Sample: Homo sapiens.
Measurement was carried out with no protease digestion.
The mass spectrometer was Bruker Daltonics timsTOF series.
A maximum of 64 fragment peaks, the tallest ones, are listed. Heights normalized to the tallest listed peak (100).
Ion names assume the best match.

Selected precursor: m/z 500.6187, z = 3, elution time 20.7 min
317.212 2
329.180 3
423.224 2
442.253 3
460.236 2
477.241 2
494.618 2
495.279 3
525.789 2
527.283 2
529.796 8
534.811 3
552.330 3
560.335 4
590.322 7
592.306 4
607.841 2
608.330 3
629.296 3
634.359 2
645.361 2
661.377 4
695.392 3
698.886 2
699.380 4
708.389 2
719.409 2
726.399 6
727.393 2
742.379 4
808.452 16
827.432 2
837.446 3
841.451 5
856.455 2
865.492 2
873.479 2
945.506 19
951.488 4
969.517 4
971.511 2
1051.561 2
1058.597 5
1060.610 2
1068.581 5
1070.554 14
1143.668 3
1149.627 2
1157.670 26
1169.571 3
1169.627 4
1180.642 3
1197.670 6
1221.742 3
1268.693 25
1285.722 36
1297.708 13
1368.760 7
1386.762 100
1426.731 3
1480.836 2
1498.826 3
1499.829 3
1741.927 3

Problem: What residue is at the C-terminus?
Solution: Alanine [A].

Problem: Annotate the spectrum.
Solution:
y3 +VKA 317.212
y5 +KD 560.335
y6 +T 661.377
y7 +F 808.452
y8 +H 945.506
y9 +L 1058.597
y9++ 529.796
y10 +V 1157.670
y11 +Q 1285.722
y12 +T 1386.762
b4 442.253
b9 1068.581
b9++ 534.811
b10++ +D 592.306
y11-NH3 1268.693
y11-H2O++ 634.359
y12-H2O 1368.760
b9-NH3 1051.561
b9-H2O++ 525.789
p-H2O+++ 494.618
p 1499.829
int TQV 329.180

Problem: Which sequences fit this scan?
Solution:
- ITQVLHFTKDVKA, probability 99%

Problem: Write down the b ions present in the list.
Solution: b4, b9 and b10.

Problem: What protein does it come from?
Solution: Complement C4-A (C4A, P0C0L4), residues 1647 to 1659 (shared; other genes: 1).

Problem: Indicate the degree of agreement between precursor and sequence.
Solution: Calculation gives m/z 500.6242, hence an error of -11.0 ppm.